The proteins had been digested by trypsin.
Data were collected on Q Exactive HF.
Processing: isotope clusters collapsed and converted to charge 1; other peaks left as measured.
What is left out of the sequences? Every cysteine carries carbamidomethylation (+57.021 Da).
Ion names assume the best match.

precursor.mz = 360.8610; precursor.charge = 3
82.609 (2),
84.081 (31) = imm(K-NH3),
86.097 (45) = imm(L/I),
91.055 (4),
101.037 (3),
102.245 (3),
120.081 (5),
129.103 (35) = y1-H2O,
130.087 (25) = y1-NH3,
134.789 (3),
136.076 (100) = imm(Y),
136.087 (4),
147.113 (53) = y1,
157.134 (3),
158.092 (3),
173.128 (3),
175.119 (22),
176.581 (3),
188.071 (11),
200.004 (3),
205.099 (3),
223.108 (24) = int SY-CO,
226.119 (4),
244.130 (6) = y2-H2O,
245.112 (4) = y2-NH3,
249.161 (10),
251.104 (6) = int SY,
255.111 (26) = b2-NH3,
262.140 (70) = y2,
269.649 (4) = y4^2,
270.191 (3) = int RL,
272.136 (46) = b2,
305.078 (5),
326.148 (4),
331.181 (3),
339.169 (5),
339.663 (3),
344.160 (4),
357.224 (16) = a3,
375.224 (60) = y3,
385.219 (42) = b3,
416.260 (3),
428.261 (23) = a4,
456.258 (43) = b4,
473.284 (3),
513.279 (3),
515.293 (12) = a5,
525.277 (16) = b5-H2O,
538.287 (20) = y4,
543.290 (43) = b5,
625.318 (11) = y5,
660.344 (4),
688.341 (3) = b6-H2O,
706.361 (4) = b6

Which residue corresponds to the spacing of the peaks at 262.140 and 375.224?
The spacing comes out at 113.084. That corresponds to leucine or isoleucine (L/I), residue mass 113.084.

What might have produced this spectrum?
- DRLASYLDK, 99%

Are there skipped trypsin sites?
Missed after R2; count 1.

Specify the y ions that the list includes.
y1, y2, y3, y4 and y5.

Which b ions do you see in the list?
b2, b3, b4, b5 and b6.